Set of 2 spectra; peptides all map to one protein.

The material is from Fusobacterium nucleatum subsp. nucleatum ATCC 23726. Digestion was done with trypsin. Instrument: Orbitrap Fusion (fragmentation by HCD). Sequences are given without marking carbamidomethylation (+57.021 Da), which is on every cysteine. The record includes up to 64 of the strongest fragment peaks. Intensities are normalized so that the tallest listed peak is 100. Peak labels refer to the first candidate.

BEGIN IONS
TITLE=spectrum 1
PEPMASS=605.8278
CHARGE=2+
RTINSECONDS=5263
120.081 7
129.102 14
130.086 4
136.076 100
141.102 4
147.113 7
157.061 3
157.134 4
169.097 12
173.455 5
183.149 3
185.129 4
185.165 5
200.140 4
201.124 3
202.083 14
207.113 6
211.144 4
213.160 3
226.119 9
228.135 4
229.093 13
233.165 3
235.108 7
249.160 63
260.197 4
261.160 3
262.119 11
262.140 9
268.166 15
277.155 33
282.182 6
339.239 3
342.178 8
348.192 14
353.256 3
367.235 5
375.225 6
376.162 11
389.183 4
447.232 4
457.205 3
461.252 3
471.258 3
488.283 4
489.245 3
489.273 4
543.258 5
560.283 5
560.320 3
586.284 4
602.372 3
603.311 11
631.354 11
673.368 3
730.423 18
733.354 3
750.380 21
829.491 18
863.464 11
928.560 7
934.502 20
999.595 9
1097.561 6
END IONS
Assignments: 147.113: y1 +K, 262.140: y2 +D, 375.225: y3 +I, 603.311: y5 +NN, 750.380: y6 +F, 863.464: y7 +L, 934.502: y8 +A, 1097.561: y9 +Y, 277.155: b2 +IY, 348.192: b3 +A, 129.102: y1-H2O, 130.086: y1-NH3, 471.258: y4-H2O, 586.284: y5-NH3, 733.354: y6-NH3, 249.160: a2, 157.134: AL-CO internal, 185.129: AL internal, 200.140: NI-CO internal, 207.113: YA-CO internal, 228.135: NI internal, 229.093: NN internal, 233.165: LF-CO internal, 235.108: YA internal, 261.160: LF internal, 262.119: FN internal, 342.178: NNI internal, 376.162: FNN internal, 457.205: NNID internal, 489.245: LFNN internal, 120.081: F immonium, 136.076: Y immonium
Leading candidate: IYALFNNIDK (prob. 99%)
Looks chimeric with: IPAVVVAISGGAR, 2+, precursor 605.37. Ions: 211.144: b2, 282.182: b3, 447.232: y5, 560.320: y6, 631.354: y7, 730.423: y8, 829.491: y9, 928.560: y10, 999.595: y11

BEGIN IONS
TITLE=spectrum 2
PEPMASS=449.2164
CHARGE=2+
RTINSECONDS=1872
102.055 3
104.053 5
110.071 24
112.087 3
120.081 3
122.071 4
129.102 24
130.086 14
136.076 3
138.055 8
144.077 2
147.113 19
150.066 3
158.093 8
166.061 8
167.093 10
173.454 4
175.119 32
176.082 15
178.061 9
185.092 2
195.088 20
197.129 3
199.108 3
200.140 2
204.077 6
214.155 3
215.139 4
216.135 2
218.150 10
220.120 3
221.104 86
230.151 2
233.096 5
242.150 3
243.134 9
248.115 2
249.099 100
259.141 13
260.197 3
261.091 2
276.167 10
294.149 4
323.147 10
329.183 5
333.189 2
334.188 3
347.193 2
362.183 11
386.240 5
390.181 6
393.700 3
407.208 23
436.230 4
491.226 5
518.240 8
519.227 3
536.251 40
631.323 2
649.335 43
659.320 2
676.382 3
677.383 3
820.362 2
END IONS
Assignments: 175.119: y1 +R, 276.167: y2 +T, 407.208: y3 +M, 536.251: y4 +E, 649.335: y5 +L, 393.700: y6 2+ +H, 249.099: b2 +[-17.0265]-QH, 362.183: b3 +L, 491.226: b4 +E, 158.093: y1-NH3, 259.141: y2-NH3, 390.181: y3-NH3, 518.240: y4-H2O, 519.227: y4-NH3, 631.323: y5-H2O, 221.104: a2, 334.188: a3, 215.139: LE-CO internal, 233.096: MT internal, 243.134: LE internal, 261.091: EM internal, 102.055: E immonium, 104.053: M immonium, 110.071: H immonium, 112.087: R-NH3 immonium
Leading candidate: [-17.0265]-QHLEMTR (prob. 99%)

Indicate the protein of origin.
Tryptophan--tRNA ligase (trpS, Q8RGA3).

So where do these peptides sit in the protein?
QHLEMTR (149-155), IYALFNNIDK (236-245).

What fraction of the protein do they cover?
A total of 17 of 325 residues (5%).